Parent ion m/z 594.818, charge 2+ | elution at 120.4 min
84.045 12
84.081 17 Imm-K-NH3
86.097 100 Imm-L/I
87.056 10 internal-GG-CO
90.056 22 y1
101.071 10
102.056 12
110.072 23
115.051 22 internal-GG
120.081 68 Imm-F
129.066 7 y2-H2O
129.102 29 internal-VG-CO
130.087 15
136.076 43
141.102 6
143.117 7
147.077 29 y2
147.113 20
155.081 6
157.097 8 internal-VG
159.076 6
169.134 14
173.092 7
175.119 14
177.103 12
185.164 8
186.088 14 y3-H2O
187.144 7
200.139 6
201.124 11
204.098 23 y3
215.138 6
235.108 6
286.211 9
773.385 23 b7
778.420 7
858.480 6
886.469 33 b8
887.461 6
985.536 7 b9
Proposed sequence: KPDIDGFLVGGA, 0.90
Monoisotopic mass: 1187.6186 Da
Share of listed intensity explained: 60%
Cleavages seen: 5 of 11
Source protein: Triosephosphate isomerase (tpi-1, Q10657)
Protein's organism: Caenorhabditis elegans
Cleavage: one end was not made by the enzyme
Order not shown by the fragments: K1-F7

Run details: Organisms in this study: Caenorhabditis elegans and Homo sapiens. Peptides were generated by digestion with trypsin. Spectra were acquired by HCD fragmentation; the instrument was Q Exactive HF.